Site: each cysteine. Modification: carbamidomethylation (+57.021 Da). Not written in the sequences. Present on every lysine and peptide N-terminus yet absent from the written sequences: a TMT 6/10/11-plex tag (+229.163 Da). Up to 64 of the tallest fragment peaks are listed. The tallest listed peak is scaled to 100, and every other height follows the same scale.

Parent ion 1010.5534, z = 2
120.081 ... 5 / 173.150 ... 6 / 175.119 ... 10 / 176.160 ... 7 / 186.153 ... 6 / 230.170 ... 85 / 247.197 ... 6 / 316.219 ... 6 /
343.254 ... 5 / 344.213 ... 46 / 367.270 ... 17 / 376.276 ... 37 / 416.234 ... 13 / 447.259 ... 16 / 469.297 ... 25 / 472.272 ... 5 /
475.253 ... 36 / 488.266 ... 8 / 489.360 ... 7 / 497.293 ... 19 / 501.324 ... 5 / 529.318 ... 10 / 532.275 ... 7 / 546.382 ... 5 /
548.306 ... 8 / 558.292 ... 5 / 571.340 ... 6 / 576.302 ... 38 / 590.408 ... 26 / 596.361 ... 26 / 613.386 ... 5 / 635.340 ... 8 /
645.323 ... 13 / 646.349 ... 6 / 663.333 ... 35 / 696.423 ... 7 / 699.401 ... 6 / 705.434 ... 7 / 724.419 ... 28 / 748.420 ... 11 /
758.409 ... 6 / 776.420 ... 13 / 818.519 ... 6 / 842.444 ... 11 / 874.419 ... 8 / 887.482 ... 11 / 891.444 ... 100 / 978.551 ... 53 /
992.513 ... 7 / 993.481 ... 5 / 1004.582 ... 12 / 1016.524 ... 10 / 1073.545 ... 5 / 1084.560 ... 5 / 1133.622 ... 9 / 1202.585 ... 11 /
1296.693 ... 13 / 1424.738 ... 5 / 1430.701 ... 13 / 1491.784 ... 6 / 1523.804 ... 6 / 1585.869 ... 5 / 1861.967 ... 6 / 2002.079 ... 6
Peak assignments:
* 376.28 = y1
* 1491.78 = y11
* 416.23 = b2
* 529.32 = b3
* 842.44 = b6
* 1084.56 = b8
* 501.32 = a3
* 120.08 = imm(F)
* 230.17 = whole tag
Rank 1: GELPTDIEVEAFNK, probability 90%
PTMs: only the fixed ones
Formula: C85[13C]8H148N18[15N]2O29
Theoretical neutral mass: 2019.0930 Da
Matched intensity: 18%
Bonds covered: 5 of 13
Neutral mass: 2019.092 Da
Stretches of unproven order: G1-E2, P4-D6, I7-E8, V9-N13

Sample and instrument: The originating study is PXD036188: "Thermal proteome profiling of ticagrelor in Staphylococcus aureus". The sample is from Staphylococcus aureus. Conditions of this sample: tmt mix: ticagrelor doses and temperatures (2D thermal proteome profiling). Proteolytic enzyme: trypsin. Which instrument? Q Exactive.